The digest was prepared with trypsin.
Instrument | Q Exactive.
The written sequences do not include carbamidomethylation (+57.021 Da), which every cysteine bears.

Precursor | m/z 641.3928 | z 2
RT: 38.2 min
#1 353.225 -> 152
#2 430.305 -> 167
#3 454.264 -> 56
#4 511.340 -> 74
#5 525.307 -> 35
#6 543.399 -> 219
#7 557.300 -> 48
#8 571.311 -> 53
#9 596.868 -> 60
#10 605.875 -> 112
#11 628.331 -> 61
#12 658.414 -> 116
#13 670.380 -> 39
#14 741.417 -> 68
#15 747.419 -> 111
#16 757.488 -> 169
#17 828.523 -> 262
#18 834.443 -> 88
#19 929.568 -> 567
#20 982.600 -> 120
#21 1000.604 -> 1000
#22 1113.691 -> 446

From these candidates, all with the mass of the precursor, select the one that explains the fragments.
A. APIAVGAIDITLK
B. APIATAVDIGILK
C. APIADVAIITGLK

B. Matches (b and y ions) = 5 for A, 10 for B and 5 for C.

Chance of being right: 99%
Peak identities: y4 430.305, b5 454.264, b6 525.307, y12-H2O++ 596.868, y12++ 605.875, y6 658.414, y7 757.488, y8 828.523, y9 929.568, y10-H2O 982.600, y10 1000.604, y11 1113.691